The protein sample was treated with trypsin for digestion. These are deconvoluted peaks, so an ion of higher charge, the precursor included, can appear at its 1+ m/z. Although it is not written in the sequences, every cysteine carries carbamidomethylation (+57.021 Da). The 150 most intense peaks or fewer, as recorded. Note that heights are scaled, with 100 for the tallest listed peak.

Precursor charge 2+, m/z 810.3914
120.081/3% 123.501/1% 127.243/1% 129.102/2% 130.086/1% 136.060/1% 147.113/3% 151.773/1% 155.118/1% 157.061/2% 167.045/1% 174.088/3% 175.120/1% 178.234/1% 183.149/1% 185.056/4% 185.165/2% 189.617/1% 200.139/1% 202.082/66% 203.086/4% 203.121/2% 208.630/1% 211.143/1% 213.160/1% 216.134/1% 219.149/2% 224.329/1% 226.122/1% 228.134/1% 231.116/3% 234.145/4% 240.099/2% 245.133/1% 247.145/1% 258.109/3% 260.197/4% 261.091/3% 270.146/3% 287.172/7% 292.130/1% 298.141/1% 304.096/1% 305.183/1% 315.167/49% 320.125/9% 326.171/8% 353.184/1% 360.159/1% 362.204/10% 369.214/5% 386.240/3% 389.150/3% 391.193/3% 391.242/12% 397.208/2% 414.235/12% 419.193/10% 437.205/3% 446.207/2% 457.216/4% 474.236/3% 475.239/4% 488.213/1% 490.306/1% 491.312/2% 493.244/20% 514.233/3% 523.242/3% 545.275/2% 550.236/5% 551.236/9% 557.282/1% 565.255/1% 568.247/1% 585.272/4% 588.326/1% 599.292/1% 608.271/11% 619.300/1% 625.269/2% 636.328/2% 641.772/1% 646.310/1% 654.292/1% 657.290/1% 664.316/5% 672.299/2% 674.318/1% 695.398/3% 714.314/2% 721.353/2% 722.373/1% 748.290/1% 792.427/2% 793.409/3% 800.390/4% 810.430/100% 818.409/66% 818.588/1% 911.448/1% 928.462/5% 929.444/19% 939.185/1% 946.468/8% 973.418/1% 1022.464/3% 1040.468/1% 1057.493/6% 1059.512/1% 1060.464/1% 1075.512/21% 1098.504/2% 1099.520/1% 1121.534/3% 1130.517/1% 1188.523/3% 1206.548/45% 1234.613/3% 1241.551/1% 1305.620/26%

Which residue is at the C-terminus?
K (lysine).

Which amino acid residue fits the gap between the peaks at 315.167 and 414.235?
The gap is 99.068, which matches valine (V), residue mass 99.068.

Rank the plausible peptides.
SNIVMEQPLDMGASK, probability 0.99

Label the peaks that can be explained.
- y8, 818.409
- b2, 202.082
- b3, 315.167
- y11, 1206.548
- y12, 1305.620
- y10, 1075.512
- y5, 493.244
- y9-NH3, 929.444
- b4, 414.235
- y6, 608.271
- y4, 362.204
- internal PLD, 326.171
- y9, 946.468
- a3, 287.172
- y10-H2O, 1057.493
- y9-H2O, 928.462
- b2 M+1, 203.086
- y5-H2O, 475.239
- internal PLDMGA, 585.272
- y2, 234.145
- b2-NH3, 185.056
- y1, 147.113
- a4, 386.240
- internal MEQ, 389.150
- internal EQ, 258.109
- internal ME, 261.091
- internal VM, 231.116
- internal PLDMG, 514.233
- a2, 174.088
- internal VM-CO, 203.121
- internal IV-CO, 185.165
- b4-NH3, 397.208
- y7, 721.353
- internal EQ-H2O, 240.099
- y1-H2O, 129.102
- b5, 545.275
- internal IV, 213.160
- internal VME, 360.159
- y3, 305.183
- b3-NH3, 298.141
- internal DMG, 304.096
- y2-H2O, 216.134
- b6, 674.318
- internal NI-CO, 200.139
- internal NI, 228.134
- b11-NH3, 1241.551
- b6-NH3, 657.290
- internal PL, 211.143
- internal PL-CO, 183.149
- y1-NH3, 130.086

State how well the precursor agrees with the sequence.
Theoretical m/z 810.3920; mass error -0.8 ppm.

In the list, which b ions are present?
b2, b3, b4, b5 and b6.

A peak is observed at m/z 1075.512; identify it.
The ion observed at m/z 1075.512 is y10. It represents the last 10 residues (EQPLDMGASK), charge 1+.